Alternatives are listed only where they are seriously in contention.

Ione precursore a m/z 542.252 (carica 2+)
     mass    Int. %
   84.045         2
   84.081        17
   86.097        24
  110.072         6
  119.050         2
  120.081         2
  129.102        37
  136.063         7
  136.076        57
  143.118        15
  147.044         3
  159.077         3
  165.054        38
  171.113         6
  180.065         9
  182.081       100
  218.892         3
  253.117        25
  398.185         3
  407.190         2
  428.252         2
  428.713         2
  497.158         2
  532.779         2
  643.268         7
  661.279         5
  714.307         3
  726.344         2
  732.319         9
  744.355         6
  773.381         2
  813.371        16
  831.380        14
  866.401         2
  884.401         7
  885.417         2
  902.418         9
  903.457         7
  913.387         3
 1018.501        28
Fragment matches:
  182.081 y1 +Y
  253.117 y2 +A
  913.387 y9
  171.113 b2 +GL
  428.252 b4 +KE
  744.355 b8
  831.380 b9 +S
  902.418 b10 +A
  726.344 b8-H2O
  813.371 b9-H2O
  407.190 b9-H2O 2+
  884.401 b10-H2O
  143.118 a2
  159.077 internal-SA
  84.045 imm. E-H2O
  84.081 imm. K-NH3
  86.097 imm. L/I
  136.076 imm. Y
Call: GLKEDGSGSAY
Certainty: firm
Chemical formula: C45H70N12O19; Theoretical neutral mass: 1082.4880 Da; Cleavages seen: 5 of 10; Protein match: Ras-related GTP-binding protein C (RRAGC, Q9HB90); Protein positions: 300-310; Measured neutral mass: 1082.489 Da

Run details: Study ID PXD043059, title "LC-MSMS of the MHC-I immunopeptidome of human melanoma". Material from Homo sapiens was analysed. Sample conditions: extract: MHC class I immunoprecipitated peptides. Which protease was used? None; the peptides were measured undigested. MS used: orbitrap.